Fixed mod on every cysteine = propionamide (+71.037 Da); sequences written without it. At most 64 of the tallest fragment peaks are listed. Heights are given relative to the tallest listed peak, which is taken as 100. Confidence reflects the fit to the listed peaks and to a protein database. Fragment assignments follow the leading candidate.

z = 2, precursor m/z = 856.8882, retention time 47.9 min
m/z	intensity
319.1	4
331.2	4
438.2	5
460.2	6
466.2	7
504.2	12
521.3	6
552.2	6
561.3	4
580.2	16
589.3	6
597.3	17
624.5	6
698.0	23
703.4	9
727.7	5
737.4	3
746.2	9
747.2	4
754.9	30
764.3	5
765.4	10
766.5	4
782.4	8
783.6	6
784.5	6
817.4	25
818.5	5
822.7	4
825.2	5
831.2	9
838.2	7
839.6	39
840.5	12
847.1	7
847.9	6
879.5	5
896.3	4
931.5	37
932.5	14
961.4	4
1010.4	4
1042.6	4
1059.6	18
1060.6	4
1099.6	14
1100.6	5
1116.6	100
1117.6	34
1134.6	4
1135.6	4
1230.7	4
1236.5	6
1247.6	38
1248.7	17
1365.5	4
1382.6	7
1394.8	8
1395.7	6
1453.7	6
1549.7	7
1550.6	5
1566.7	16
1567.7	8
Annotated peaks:
ion	m/z
y_3	331.2
y_4	460.2
y_5	589.3
y_6	703.4
y_7	817.4
y_8	931.5
y_9	1059.6
y_10	1116.6
y_11	1247.6
y_11^2	624.5
y_12	1394.8
y_12^2	698.0
y_13^2	754.9
b_3	319.1
b_5	597.3
b_7	782.4
b_8	896.3
b_9	1010.4
b_12	1382.6
b_13	1453.7
b_14	1566.7
y_9-NH3	1042.6
y_10-NH3	1099.6
y_11-NH3	1230.7
b_5-NH3	580.2
b_7-H2O	764.3
b_7-NH3	765.4
b_8-NH3	879.5
b_11-NH3	1236.5
b_12-NH3	1365.5
b_14-NH3	1549.7
a_4	438.2
b_7-NH3 13C	766.5
y_7 13C	818.5
y_8 13C	932.5
y_9 13C	1060.6
y_10-NH3 13C	1100.6
y_10 13C	1117.6
y_11 13C	1248.7
y_12 13C	1395.7
b_14-NH3 13C	1550.6
b_14 13C	1567.7
What it could be:
#1 GFNFMGQNNNEEALK (99%)
Modifications: none
Calculated monoisotopic mass: 1711.7624 Da
Bond coverage: 13 of 14
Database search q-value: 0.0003
Measured neutral mass: 1711.762 Da
Stretches of unproven order: G1-F2

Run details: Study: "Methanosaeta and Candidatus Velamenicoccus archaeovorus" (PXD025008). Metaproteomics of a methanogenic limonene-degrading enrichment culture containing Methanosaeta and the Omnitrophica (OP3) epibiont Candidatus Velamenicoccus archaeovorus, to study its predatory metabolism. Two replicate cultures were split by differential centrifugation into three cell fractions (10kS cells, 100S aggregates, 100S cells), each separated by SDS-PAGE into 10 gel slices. The sample: run type: fraction series; organism: Methanosaeta and Candidatus Velamenicoccus archaeovorus (enrichment culture); material: cells; medium: methanogenic medium with limonene as carbon source; fraction: gel slice 02. Digest: trypsin. Mass spectrometer LTQ Orbitrap Velos, fragmentation CID. Expect fragment mass errors of up to 0.5 m/z.